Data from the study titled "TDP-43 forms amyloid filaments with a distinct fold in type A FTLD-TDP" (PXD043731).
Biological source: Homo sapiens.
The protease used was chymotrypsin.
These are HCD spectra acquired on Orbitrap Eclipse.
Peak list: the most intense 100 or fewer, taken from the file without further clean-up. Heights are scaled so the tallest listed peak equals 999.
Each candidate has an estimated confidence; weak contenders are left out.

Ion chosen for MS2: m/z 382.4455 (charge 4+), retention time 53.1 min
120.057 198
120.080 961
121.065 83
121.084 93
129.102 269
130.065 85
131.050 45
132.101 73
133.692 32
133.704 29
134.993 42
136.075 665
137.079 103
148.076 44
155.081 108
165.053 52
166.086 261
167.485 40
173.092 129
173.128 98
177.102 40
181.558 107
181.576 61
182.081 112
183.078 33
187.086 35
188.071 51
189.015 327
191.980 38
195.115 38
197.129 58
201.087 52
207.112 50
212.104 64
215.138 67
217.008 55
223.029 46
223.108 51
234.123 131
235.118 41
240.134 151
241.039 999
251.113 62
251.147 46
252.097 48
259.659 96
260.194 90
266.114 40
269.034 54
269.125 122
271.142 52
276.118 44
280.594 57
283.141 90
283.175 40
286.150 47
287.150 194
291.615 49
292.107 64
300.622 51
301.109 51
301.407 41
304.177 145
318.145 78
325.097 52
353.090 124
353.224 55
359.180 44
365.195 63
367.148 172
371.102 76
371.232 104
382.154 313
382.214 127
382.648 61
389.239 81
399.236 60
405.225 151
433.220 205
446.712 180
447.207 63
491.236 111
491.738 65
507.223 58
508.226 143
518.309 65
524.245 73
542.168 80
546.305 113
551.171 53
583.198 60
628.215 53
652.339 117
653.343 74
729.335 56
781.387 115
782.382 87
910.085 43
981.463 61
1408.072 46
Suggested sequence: FRELAEEKREGY
Certainty: firm
Modifications: none; Formula: C67H103N19O22; Error: +0.3 ppm; Matched intensity: 34%; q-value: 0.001; Protein: Ferritin light chain (FTL, P02792); Neutral mass: 1525.753 Da
Fragment assignments:
y1	182.081
y4	524.245
y5	652.339
y6	781.387
y8	981.463
y8²⁺	491.236
b2	304.177
b3	433.220
b4	546.305
y4-NH3	507.223
y7-H2O²⁺	446.712
y7-NH3²⁺	447.207
b2-NH3	287.150
a3	405.225
a4	518.309
int REL	399.236
immonium F	120.080
immonium Y	136.075
immonium F iso1	121.084
immonium Y iso1	137.079
y8²⁺ iso1	491.738
y5 iso1	653.343